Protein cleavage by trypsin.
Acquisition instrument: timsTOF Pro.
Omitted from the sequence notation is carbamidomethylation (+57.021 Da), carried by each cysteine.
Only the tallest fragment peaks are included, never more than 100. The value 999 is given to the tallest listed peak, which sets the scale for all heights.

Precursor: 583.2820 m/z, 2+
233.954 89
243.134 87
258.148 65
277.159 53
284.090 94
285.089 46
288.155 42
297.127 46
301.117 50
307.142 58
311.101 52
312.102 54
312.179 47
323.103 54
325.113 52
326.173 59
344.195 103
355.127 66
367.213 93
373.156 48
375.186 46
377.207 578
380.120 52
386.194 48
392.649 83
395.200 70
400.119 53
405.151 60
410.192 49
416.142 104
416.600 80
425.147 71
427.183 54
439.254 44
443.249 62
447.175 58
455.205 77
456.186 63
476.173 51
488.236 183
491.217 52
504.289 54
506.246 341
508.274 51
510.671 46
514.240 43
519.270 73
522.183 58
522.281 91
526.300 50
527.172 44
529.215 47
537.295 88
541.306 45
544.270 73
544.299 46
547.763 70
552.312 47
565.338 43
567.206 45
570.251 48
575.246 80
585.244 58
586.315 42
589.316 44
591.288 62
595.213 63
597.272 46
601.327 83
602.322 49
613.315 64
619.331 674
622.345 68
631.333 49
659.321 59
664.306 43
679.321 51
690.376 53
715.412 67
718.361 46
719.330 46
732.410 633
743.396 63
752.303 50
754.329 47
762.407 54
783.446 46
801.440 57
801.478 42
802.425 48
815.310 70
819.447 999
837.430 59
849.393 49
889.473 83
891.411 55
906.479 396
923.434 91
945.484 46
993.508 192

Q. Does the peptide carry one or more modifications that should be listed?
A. No.

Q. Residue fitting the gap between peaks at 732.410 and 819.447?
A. That is a gap of 87.037, so it matches serine (S) (residue mass 87.032).

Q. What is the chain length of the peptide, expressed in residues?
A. Length: 11 residues.

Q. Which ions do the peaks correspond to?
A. y7 = 819.447; y5 = 619.331; y6 = 732.410; y3 = 377.207; y8 = 906.479; y4 = 506.246; y9 = 993.508; y4-H2O = 488.236; b5-H2O = 416.142; internal LE = 243.134; y2-H2O = 258.148; internal SILE = 443.249; y7-H2O = 801.440; y7-NH3 = 802.425; internal SSSI = 375.186; internal SSI = 288.155

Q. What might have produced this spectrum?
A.
  GDSSSILETEK - confident, 99%

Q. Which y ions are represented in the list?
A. y3, y4, y5, y6, y7, y8 and y9.

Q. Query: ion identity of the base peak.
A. The peak at m/z 819.447 is assigned to y7, which represents the last 7 residues (SILETEK), charge 1+.